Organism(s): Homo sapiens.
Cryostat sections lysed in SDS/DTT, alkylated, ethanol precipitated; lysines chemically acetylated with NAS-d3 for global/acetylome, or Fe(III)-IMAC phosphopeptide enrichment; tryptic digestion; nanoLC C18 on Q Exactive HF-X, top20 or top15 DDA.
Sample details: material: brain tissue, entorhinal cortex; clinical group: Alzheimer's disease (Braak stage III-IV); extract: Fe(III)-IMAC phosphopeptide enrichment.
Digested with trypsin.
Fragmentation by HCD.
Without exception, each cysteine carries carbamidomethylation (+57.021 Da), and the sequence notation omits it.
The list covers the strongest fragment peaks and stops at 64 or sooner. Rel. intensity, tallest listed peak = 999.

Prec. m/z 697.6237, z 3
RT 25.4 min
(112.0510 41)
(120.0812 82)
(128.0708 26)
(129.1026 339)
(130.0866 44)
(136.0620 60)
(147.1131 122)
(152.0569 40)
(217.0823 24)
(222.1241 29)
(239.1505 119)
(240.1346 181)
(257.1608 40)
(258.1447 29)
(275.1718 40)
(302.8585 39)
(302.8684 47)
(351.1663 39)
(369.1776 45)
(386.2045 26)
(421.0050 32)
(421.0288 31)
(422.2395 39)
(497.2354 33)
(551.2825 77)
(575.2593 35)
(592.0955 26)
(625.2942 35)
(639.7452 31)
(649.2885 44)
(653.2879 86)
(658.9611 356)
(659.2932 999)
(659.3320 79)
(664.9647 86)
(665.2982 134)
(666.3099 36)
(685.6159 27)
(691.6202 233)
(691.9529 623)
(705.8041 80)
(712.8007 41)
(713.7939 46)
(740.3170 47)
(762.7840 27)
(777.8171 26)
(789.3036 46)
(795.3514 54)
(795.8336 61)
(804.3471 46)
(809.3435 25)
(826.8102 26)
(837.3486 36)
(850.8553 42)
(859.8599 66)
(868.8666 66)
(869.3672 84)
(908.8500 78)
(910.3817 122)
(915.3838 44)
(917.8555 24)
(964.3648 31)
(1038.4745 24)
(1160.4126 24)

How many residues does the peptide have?
The peptide has 17 residues.

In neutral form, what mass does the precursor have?
It comes to 2089.849 Da, via (m/z − 1.00728) × 3.

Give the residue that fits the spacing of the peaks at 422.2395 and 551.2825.
Subtraction gives 129.0430, which matches the residue mass of glutamate (E) (129.0426).

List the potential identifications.
1. QKEQS[Phospho]GGEEKDEDEFQK: 0.99

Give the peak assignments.
120.08 = F immonium, 129.10 = y1-H2O, 130.09 = y1-NH3, 147.11 = y1, 239.15 = b2-H2O, 240.13 = b2-NH3, 257.16 = b2, 258.14 = y2-NH3, 275.17 = y2, 369.18 = b3-NH3, 386.20 = b3, 422.24 = y3, 497.24 = b4-NH3, 551.28 = y4, 575.26 = y9-H2O(2+), 649.29 = y5-NH3, 664.96 = precursor-H3PO4(3+), 665.30 = precursor-H3PO4(3+) M+1, 666.31 = y5, 691.62 = precursor-H2O(3+), 691.95 = precursor-NH3(3+), 705.80 = y12(2+), 740.32 = y13-H3PO4(2+), 789.30 = y13(2+), 795.35 = y6, 804.35 = y14-H3PO4(2+), 826.81 = b14-NH3(2+), 859.86 = b15-H3PO4(2+), 868.87 = y15-H3PO4(2+), 869.37 = y15-H3PO4(2+) M+1, 908.85 = b15(2+), 910.38 = y7, 917.86 = y15(2+), 964.36 = b16-NH3(2+), 1038.47 = y8

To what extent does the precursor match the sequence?
The mass error is +0.7 ppm, as the calculated m/z is 697.6232.